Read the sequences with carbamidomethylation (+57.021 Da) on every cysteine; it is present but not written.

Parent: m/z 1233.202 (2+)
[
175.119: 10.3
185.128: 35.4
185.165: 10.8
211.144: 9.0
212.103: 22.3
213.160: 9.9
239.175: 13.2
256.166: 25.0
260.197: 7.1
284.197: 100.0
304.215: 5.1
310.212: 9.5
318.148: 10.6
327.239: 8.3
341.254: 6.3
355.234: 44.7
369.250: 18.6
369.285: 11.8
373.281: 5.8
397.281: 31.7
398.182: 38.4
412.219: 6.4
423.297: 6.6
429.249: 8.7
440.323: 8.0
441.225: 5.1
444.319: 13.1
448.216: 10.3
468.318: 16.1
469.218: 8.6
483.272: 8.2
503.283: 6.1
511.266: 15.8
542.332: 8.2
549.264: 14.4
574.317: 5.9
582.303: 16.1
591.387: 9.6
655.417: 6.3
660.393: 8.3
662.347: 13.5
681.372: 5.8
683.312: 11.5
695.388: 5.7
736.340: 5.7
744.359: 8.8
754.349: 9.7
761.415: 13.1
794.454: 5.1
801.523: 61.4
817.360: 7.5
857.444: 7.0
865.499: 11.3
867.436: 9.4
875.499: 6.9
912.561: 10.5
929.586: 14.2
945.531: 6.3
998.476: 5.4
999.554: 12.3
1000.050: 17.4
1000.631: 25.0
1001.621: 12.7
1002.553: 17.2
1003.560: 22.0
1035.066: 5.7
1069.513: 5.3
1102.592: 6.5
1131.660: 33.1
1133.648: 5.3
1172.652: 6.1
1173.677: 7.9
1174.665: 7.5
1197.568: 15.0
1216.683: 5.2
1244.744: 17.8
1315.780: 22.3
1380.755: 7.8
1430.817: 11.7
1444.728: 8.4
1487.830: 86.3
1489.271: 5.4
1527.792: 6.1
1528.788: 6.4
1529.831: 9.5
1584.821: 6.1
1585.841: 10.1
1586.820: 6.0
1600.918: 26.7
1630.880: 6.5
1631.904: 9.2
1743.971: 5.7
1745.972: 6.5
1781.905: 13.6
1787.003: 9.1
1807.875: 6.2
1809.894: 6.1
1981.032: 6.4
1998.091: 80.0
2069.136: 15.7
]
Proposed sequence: ALVIAPNWIGDALMAQPLFALLK
Confidence in the match: high
Competing matches: n/a
Share of listed intensity explained: 57%; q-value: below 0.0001; Stretches of unproven order: A1-L2, P6-N7, M14-A15, P17-L18, L22-K23
What each peak is: {"b2": 185.128, "int(LV-CO)": 185.165, "int(PL)": 211.144, "int(PN)": 212.103, "int(LV)": 213.160, "y2": 260.197, "b3": 284.197, "a4": 369.285, "y3": 373.281, "b4": 397.281, "int(PNW)": 398.182, "int(PLFA)": 429.249, "a5": 440.323, "y4": 444.319, "b5": 468.318, "int(APNW)": 469.218, "int(PNWI)": 511.266, "int(PLFAL)": 542.332, "y5": 591.387, "int(PLFALL)": 655.417, "int(PNWIGD)": 683.312, "y7": 801.523, "b8": 865.499, "y8-NH3": 912.561, "y8": 929.586, "y18(2+)": 999.554, "y18(2+) isotope": 1000.050, "y19(2+)": 1035.066, "y10": 1131.660, "y11": 1244.744, "y12": 1315.780, "y13": 1430.817, "y14": 1487.830, "y15": 1600.918, "y16": 1787.003, "y18": 1998.091, "y19": 2069.136}

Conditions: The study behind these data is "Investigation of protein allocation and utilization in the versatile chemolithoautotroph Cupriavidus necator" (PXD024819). Derived from Cupriavidus necator H16. Experimental condition: strain: H16 (DSM 428); genome: GCA_000009285.2; material: whole cells; setting: chemostat steady state; medium: minimal medium, ammonium limitation (fructose carbon source); dilution rate: 0.20 per hour. Protease: trypsin. Fragmentation: HCD; instrument: Q Exactive HF.